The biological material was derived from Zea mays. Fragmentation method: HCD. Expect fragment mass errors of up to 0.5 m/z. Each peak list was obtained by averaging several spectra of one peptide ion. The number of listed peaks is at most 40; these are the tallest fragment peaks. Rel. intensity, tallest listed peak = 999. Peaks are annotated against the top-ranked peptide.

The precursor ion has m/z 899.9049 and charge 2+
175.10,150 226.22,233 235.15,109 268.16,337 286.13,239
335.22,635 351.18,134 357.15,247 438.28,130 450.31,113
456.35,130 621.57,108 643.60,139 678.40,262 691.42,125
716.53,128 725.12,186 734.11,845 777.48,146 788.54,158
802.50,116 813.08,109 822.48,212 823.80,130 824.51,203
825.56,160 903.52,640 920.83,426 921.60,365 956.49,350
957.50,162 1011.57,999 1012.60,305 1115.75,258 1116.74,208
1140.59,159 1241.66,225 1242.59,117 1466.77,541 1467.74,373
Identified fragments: y2 (335.22); y3 (450.31); y5 (678.40); y6 (777.48); y8 (1011.57); y9 (1140.59); y10 (1241.66); y10^2 (621.57); y12 (1466.77); y12^2 (734.11); b8 (788.54); y12-H2O^2 (725.12); b2 or y1 (175.10); y14^2 or b15^2 (813.08); y8 13C (1012.60); y10 13C (1242.59); y12 13C (1467.74)
Hits:
1. SSSAPQTEPHVVEDC(+57.02)R, probability 99%
Modified residues: carbamidomethylation on C15
Theoretical neutral mass: 1797.7952 Da
Share of listed intensity explained: 51%
Bonds covered: 8 of 15
Stretches of unproven order: S1-A4, P5-Q6, P9-H10, V12-E13, C15-R16